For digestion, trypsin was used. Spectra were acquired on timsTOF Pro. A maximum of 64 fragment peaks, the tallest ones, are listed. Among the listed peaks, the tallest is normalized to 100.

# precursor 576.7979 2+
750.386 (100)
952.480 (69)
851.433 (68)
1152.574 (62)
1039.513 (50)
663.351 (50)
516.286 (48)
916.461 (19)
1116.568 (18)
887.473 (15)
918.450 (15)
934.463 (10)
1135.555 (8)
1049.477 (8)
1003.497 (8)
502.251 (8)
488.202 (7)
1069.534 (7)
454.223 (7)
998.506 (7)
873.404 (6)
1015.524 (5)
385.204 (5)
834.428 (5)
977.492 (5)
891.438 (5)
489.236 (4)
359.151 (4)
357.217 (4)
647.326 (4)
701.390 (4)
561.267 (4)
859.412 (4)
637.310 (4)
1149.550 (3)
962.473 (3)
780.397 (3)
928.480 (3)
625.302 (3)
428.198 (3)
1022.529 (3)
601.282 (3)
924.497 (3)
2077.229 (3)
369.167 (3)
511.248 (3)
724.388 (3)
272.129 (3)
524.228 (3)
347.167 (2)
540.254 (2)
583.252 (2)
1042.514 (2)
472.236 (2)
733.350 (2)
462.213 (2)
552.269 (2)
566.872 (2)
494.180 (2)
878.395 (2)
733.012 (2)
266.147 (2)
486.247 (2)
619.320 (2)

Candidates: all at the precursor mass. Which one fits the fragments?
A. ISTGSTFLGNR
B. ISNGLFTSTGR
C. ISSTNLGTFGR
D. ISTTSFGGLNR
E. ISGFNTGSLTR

D, ISTTSFGGLNR. Looking at matched b and y ions, we get 3 for A, 2 for B, 2 for C, 7 for D and 2 for E.

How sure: near certain, 99%
Annotated peaks: 516.286 is y5, 663.351 is y6, 750.386 is y7, 851.433 is y8, 952.480 is y9, 1039.513 is y10, 637.310 is b6, 934.463 is y9-H2O, 385.204 is b4-H2O, 472.236 is b5-H2O, 733.350 is b8-H2O